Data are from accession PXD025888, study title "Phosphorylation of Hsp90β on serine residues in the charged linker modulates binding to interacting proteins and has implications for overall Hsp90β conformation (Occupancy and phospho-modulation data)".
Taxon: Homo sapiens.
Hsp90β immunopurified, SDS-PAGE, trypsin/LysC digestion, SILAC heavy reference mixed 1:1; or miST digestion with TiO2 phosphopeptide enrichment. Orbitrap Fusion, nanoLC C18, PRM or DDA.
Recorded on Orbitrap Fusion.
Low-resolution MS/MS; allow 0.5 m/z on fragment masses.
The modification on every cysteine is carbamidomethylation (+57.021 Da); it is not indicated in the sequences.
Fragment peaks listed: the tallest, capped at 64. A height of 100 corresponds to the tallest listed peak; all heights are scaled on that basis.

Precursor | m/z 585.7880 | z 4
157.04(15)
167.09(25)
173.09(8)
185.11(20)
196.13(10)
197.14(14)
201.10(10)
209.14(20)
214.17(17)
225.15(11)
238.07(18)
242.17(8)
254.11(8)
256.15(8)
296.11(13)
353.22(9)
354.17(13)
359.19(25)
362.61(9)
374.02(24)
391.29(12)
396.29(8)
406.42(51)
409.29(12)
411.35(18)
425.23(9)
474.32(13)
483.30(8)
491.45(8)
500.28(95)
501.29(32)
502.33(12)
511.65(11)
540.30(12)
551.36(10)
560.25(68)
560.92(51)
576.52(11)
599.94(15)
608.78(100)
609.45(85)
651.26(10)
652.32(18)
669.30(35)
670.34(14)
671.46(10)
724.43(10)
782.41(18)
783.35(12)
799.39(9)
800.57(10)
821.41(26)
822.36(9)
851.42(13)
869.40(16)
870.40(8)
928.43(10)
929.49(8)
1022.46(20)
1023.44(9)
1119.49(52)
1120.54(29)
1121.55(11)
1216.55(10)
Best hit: AHSLMELSPSAPPGGSPHLDSSR[+10.0083]
Conf.: confident, 99%
Modified residues: a heavy SILAC label on R23; Elemental formula: C92[13C]6H156N26[15N]4O34S; Calculated mass: 2339.1204 Da; Intensity explained: 54%; Protein match: Stromal interaction molecule 1 (STIM1, Q13586); Protein positions: 593-615; Protein's organism: Homo sapiens
Fragment assignments:
y1: 185.11
y3: 359.19
y4: 474.32
y6: 724.43
y7: 821.41
y7^2+: 411.35
y9^2+: 483.30
y10: 1022.46
y11: 1119.49
y11^2+: 560.25
y12: 1216.55
y12^2+: 608.78
y12^3+: 406.42
b2: 209.14
b3: 296.11
b4: 409.29
b5: 540.30
b6: 669.30
b7: 782.41
b8: 869.40
y1-18: 167.09
y2-18: 254.11
y12-18^2+: 599.94
b6-18: 651.26
b8-18: 851.42
b6 iso1: 670.34
b7 iso1: 783.35
y7 iso1: 822.36
b8 iso1: 870.40
y10 iso1: 1023.44
y11 iso1: 1120.54